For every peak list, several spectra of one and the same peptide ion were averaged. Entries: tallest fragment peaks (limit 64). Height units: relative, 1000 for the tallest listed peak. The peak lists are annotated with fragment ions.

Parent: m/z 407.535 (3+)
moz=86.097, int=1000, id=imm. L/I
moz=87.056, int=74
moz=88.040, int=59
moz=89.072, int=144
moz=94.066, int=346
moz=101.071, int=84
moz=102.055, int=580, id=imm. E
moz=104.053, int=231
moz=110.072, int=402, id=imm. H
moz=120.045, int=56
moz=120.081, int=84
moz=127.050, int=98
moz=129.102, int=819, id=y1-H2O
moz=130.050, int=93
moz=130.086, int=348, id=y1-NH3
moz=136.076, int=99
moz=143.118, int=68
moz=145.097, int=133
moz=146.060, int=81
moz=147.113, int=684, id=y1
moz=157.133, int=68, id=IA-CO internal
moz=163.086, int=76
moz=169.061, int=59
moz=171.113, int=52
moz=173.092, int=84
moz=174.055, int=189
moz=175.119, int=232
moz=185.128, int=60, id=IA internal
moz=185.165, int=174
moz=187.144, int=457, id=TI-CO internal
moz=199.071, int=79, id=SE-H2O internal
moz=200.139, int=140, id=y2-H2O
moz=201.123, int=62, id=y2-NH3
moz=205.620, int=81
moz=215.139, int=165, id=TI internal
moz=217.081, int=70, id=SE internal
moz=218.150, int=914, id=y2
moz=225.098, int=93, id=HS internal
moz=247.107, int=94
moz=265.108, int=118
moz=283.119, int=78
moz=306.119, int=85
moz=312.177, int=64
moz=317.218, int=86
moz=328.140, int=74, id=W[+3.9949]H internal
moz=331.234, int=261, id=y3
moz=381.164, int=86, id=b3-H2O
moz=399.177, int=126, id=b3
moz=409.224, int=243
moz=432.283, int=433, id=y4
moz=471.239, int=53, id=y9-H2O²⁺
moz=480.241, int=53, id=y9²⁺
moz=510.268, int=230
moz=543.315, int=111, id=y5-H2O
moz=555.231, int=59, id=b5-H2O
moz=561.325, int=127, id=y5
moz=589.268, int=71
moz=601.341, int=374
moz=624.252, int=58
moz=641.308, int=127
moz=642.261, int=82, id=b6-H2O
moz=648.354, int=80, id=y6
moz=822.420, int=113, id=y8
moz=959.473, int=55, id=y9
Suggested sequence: AW[+3.9949]HSSSETIAK
Est. probability: 99%
Lower-ranked matches: none
Calculated mass: 1219.5833 Da
Backbone bonds with an ion: 8 of 10
Order not fixed by the main ion series: A1-W2

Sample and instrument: Organism(s): Escherichia coli. Precursor fragmentation: HCD.